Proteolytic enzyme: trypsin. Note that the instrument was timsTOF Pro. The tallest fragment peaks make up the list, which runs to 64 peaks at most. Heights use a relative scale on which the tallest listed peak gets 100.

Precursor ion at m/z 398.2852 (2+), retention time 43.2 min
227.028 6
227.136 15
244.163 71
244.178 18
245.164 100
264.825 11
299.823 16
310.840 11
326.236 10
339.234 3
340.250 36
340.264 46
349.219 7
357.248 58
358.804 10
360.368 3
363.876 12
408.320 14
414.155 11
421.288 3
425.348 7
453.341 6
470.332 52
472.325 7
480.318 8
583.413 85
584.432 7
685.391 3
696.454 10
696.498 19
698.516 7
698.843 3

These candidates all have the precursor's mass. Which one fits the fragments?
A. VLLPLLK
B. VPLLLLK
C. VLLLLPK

C. Looking at matched b and y ions, we get 3 for A, 1 for B and 5 for C.

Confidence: almost certain
Annotated peaks: 227.136 is y2-NH3; 244.163 is y2; 357.248 is y3; 453.341 is LLLL internal; 470.332 is y4; 583.413 is y5; 696.498 is y6